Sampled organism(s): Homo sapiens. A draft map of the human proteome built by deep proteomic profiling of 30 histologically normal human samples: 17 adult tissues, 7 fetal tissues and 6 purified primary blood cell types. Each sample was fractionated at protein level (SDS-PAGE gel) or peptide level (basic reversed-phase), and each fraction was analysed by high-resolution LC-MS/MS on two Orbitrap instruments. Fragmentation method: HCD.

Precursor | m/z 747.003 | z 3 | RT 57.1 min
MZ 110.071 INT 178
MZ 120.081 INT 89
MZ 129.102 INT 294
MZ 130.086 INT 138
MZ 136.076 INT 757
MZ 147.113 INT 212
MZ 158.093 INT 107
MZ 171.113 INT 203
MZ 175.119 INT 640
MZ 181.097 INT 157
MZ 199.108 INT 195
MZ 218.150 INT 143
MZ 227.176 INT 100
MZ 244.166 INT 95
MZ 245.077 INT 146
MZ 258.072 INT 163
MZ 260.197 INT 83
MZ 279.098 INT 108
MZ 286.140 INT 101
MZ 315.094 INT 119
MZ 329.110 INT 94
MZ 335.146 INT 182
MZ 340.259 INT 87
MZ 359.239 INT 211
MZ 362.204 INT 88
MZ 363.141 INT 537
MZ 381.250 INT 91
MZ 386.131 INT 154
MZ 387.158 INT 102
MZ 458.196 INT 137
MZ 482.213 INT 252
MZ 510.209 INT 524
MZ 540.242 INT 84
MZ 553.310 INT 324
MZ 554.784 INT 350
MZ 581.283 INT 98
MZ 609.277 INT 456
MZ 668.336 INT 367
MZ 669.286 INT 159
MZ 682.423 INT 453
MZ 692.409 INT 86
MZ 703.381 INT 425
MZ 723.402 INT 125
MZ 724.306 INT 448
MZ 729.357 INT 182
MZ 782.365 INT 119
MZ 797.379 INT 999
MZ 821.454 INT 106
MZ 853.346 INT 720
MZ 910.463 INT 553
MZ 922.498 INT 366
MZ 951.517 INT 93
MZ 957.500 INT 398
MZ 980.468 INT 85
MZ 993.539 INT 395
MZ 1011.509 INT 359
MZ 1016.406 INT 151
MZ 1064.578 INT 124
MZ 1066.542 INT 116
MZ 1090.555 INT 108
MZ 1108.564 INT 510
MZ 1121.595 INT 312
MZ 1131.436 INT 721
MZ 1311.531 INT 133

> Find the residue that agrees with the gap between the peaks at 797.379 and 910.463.
They sit 113.084 apart, and that matches leucine or isoleucine (L/I) (residue mass 113.084).

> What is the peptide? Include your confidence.
1. (-17.03)-QNHFVDEYDPTIEDSYRK: near certain, 99%

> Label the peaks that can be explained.
- Imm-H, 110.071
- Imm-F, 120.081
- y1-H2O, 129.102
- y1-NH3, 130.086
- Imm-Y, 136.076
- y1, 147.113
- int PT-CO, 171.113
- int PT-H2O, 181.097
- int PT, 199.108
- int DE, 245.077
- int YD, 279.098
- a3, 335.146
- b3, 363.141
- a4, 482.213
- b4, 510.209
- y4, 553.310
- y9 2+, 554.784
- a5, 581.283
- b5, 609.277
- y5, 668.336
- b6, 724.306
- y6, 797.379
- b7, 853.346
- y7, 910.463
- y8, 1011.509
- b8, 1016.406
- y9-H2O, 1090.555
- y9, 1108.564
- b9, 1131.436
- b11-H2O, 1311.531

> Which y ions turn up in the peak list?
y1, y4, y5, y6, y7, y8 and y9.